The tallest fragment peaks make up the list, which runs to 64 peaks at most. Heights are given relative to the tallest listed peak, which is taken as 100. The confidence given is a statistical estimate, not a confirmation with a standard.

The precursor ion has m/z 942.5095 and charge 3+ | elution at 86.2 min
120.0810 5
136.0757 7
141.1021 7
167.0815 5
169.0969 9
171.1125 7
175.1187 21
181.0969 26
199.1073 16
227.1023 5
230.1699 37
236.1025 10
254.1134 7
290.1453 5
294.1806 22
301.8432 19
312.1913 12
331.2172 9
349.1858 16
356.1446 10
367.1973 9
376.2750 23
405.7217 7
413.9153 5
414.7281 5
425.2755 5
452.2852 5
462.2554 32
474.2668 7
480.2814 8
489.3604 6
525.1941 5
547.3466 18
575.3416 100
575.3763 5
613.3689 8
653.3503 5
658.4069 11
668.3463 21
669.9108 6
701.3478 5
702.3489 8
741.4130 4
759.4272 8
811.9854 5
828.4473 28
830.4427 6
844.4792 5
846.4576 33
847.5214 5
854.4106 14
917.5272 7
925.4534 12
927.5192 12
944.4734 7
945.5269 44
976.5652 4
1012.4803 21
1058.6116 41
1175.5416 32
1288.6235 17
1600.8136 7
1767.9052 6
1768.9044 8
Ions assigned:
175.1187 y1+ +R
290.1453 y2+ +D
474.2668 y4+ +AL
668.3463 y6+ +GH
854.4106 y8+ +GE
925.4534 y9+ +A
1012.4803 y10+ +S
1175.5416 y11+ +Y
1288.6235 y12+ +I
1767.9052 y17+
331.2172 b1+ +[TMT6plex]-T
462.2554 b2+ +M
575.3416 b3+ +I
759.4272 b5+ +PS
846.4576 b6+ +S
945.5269 b7+ +V
1058.6116 b8+ +I
741.4130 b5-H2O+
828.4473 b6-H2O+
927.5192 b7-H2O+
547.3466 a3+
917.5272 a7+
141.1021 internal PA-CO
169.0969 internal PA
171.1125 internal PT-CO
181.0969 internal PT-H2O
199.1073 internal PT
294.1806 internal PTI-H2O
312.1913 internal PTI
367.1973 internal PAPT
425.2755 internal PTII
480.2814 internal PAPTI
136.0757 imm Y
230.1699 intact tag
1768.9044 y17+ isotope
Best candidate: [TMT6plex]-TMIPSSVIPAPTIIYSAGEGHALDR (0.99)
Mods: a TMT 6/10/11-plex tag on the N-terminus; Calculated monoisotopic mass: 2824.4996 Da; Explained intensity: 75%; Residues the ladder does not order: P4-S5, P9-I13, G18-E19, G20-H21, A22-L23

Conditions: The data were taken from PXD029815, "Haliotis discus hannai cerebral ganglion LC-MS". The sample derives from Haliotis discus hannai. Sample details: run type: fraction series; material: cerebral ganglion; time of day: 00:00 (group D) and 12:00 (group L) mixed in TMT set. Proteins were proteolysed with trypsin. Measured on LTQ FT (HCD).